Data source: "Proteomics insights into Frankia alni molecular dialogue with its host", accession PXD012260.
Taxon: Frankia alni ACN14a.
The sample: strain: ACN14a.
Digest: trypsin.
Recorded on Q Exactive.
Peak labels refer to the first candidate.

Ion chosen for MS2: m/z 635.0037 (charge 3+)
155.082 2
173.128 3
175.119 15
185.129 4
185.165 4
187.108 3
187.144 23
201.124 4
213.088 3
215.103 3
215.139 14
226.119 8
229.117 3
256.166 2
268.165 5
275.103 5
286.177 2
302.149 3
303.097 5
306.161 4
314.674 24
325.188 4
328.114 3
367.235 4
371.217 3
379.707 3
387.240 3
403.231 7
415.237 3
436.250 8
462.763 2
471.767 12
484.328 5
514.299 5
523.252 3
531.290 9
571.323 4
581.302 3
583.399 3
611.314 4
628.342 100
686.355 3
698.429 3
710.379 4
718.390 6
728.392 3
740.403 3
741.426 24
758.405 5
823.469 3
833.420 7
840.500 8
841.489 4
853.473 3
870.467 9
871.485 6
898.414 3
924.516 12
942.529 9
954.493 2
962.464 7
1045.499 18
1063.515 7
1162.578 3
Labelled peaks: 175.119 (y1 +R); 403.231 (y3 +VE); 531.290 (y4 +Q); 628.342 (y5 +P); 314.674 (y5^2); 741.426 (y6 +L); 371.217 (y6^2); 840.500 (y7 +V); 302.149 (b3 +FPG); 415.237 (b4 +I); 514.299 (b5 +V); 571.323 (b6 +G); 718.390 (b7 +F); 833.420 (b8 +D); 962.464 (b9 +E); 1063.515 (b10 +T); 1162.578 (b11 +V); 611.314 (y5-NH3); 306.161 (y5-NH3^2); 823.469 (y7-NH3); 924.516 (y8-NH3); 462.763 (y8-NH3^2); 686.355 (y12-H2O^2); 1045.499 (b10-H2O); 387.240 (a4); 155.082 (int. PG); 173.128 (int. TV-CO); 201.124 (int. TV); 226.119 (int. PQ); 229.117 (int. VE); 268.165 (int. PGI); 325.188 (int. PQV); 367.235 (int. PGIV)
Suggested sequence: FPGIVGFDETVLPQVER (99%)
Mods: none; Mass error: +0.3 ppm; Matched intensity: 66%; Backbone bonds with an ion: 13 of 16; Protein match: Magnesium chelatase (FRAAL6214, Q0RCI7); Taxon: Frankia alni; Stretches of unproven order: F1-G3, V15-E16